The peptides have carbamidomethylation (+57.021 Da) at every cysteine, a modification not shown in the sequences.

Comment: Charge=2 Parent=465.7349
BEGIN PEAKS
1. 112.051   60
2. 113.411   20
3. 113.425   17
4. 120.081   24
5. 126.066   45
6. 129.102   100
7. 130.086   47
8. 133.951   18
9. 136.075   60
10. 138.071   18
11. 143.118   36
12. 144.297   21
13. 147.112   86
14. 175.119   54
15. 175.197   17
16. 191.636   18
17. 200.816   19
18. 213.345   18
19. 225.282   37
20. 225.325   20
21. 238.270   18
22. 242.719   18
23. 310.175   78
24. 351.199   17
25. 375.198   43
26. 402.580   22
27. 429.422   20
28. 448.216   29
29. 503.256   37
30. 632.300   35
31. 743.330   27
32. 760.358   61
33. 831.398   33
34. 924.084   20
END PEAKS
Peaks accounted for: 175.119 = y1, 375.198 = y3, 503.256 = y4, 632.300 = y5, 760.358 = y6, 831.398 = y7, 743.330 = y6-NH3, 143.118 = a2
Possible sequences: {"VAQEQAER": "near certain"}
Modifications: none
Formula: C37H63N13O15
Theoretical neutral mass: 929.4567 Da
Explained intensity: 27%
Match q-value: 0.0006

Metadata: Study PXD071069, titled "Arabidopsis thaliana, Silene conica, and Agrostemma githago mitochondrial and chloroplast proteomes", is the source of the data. The protease used was trypsin. Acquisition details: instrument Q Exactive HF, fragmentation HCD.